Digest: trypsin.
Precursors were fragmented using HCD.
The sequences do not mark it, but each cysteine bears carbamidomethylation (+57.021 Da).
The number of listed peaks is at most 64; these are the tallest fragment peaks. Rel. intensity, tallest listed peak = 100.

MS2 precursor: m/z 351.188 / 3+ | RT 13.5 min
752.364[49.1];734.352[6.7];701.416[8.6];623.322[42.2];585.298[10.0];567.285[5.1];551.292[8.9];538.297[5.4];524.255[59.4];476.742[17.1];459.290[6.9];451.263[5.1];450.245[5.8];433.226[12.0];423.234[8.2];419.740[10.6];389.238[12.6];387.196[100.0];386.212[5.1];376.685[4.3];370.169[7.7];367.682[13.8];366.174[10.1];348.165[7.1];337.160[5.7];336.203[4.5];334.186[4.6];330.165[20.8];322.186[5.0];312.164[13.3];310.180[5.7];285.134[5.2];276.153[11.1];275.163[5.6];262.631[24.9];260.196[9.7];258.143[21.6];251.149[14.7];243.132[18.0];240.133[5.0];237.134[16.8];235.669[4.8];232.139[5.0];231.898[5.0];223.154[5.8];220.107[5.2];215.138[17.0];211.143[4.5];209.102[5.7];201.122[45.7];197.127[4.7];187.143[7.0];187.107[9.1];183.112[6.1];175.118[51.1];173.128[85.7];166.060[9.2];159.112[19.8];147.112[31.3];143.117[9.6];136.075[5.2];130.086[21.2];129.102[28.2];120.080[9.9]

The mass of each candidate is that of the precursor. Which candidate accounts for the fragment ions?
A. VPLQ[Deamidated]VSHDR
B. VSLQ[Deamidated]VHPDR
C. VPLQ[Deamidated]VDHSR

Option B.

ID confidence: firm
Fragment annotation: 159.112 is a2, 173.128 is internal SL-CO, 175.118 is y1, 183.112 is internal SL-H2O, 187.107 is b2, 201.122 is internal SL, 237.134 is internal VH, 243.132 is internal LQ[Deamidated], 262.631 is y4(2+), 312.164 is y5(2+), 330.165 is internal SLQ[Deamidated], 334.186 is internal VHP, 366.174 is internal Q[Deamidated]VH, 367.682 is y6-H2O(2+), 370.169 is y3-NH3, 376.685 is y6(2+), 387.196 is y3, 433.226 is y7(2+), 476.742 is y8(2+), 524.255 is y4, 623.322 is y5, 734.352 is y6-H2O, 752.364 is y6
Probably co-isolated: TLHAQIIEK/3 at m/z 351.54, with 147.112 is y1, 215.138 is b2, 276.153 is y2, 389.238 is y3, 423.234 is b4, 551.292 is b5, 701.416 is y6